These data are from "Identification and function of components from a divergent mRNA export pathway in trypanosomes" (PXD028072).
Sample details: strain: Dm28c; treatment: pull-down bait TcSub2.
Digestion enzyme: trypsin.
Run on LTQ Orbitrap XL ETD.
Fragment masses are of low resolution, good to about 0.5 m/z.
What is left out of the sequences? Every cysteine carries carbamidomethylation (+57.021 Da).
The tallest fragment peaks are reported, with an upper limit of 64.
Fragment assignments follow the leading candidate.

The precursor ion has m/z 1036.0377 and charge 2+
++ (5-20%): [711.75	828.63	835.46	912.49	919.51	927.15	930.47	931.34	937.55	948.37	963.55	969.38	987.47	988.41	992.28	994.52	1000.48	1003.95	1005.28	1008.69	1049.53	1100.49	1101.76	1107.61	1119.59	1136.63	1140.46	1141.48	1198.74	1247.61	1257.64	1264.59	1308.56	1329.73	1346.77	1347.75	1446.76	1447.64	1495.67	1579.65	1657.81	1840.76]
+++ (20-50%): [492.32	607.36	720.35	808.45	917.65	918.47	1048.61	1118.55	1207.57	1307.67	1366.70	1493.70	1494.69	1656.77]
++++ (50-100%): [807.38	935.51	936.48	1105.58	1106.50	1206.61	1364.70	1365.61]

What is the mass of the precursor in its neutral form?
Computed: 2070.061 Da. Method: (m/z − 1.00728) × 2.

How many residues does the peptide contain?
19 residues long.

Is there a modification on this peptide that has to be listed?
None to report.

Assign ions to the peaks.
492.32 = y4, 607.36 = y5 +D, 720.35 = y6 +L, 807.38 = y7 +S, 935.51 = y8 +Q, 1048.61 = y9 +I, 1105.58 = y10 +G, 1206.61 = y11 +T, 1307.67 = y12 +T, 1364.70 = y13 +G, 1493.70 = y14 +E, 1656.77 = y15 +Y, 1136.63 = b11, 1264.59 = b12 +Q, 1579.65 = b15 +SLD, 918.47 = y8-NH3, 948.37 = b9-H2O, 1118.55 = b11-H2O, 1247.61 = b12-NH3, 1446.76 = b14-H2O, 808.45 = y7 13C, 919.51 = y8-NH3 13C, 936.48 = y8 13C, 1049.53 = y9 13C, 1106.50 = y10 13C, 1119.59 = b11-H2O 13C, 1207.57 = y11 13C, 1308.56 = y12 13C, 1365.61 = y13 13C, 1447.64 = b14-H2O 13C, 1494.69 = y14 13C, 1657.81 = y15 13C

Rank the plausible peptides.
ISTLYEGTTGIQSLDFIGR 0.99